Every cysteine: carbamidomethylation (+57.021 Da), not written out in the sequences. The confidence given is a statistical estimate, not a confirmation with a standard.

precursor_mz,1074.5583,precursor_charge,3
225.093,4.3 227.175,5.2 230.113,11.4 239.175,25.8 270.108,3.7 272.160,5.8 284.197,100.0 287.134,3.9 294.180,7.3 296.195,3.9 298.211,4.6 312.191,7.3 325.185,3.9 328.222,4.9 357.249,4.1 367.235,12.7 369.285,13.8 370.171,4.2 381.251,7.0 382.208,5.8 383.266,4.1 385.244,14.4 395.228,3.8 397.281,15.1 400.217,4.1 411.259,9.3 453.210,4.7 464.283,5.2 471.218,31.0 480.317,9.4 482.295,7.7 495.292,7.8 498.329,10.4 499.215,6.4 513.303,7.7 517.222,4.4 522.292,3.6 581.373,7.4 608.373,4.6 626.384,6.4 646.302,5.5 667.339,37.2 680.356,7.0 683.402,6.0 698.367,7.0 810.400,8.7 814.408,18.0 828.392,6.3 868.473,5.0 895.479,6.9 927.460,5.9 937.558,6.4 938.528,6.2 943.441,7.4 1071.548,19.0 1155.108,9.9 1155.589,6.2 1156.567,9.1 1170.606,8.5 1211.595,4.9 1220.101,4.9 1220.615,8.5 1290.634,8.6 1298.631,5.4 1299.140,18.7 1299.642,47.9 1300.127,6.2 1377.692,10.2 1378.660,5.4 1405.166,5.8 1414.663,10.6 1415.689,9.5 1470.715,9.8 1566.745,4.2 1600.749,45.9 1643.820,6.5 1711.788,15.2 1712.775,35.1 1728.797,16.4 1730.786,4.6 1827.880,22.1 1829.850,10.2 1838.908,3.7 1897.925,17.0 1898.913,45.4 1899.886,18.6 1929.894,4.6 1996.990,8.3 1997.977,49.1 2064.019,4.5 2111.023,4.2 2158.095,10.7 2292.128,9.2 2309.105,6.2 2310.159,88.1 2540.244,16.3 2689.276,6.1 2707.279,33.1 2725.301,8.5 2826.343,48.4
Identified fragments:
internal II: 227.175
internal TQ: 230.113
b3: 284.197
internal TQG: 287.134
internal PTI-H2O: 294.180
internal AII: 298.211
internal PTI: 312.191
internal IIT: 328.222
a4: 369.285
internal IVAV: 383.266
internal TIVA: 385.244
b4: 397.281
internal ITQG: 400.217
internal PTIV: 411.259
y4-H2O: 453.210
y4: 471.218
b5-H2O: 480.317
internal PTIVA: 482.295
b5: 498.329
b6-H2O: 608.373
b6: 626.384
y6: 667.339
b7: 683.402
y7: 814.408
b9-H2O: 895.479
y8: 943.441
y9: 1071.548
y10: 1170.606
y24 2+: 1298.631
y11: 1299.642
y12: 1414.663
y14: 1600.749
y15-NH3: 1711.788
y15: 1728.797
y16: 1827.880
y17: 1898.913
y18: 1997.977
y21-NH3: 2292.128
y25-NH3: 2707.279
Proposed peptide: VAIITQGTEPTIVAVQGEDEVKEFPVHSID 0.99
PTMs: none
Chemical formula: C143H229N35O49
Theoretical neutral mass: 3220.6503 Da
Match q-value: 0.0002
Measured neutral mass: 3220.653 Da
Order not fixed by the main ion series: V1-I3, T8-I12, G17-E18, P25-V26, H27-D30

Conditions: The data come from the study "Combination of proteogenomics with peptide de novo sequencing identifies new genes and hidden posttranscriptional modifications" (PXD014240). Taxonomy: Sordaria macrospora. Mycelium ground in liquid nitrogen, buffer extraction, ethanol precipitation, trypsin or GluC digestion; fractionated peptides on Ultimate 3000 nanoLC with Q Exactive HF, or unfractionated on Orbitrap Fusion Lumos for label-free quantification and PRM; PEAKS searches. Conditions of this sample: strain: R19027 (wild type); genotype: wild type; genome: PRJNA391581; material: mycelium; time: 7 days; medium: BMM liquid medium; method: trypsin digestion, pH 8. Peptides were generated by digestion with trypsin.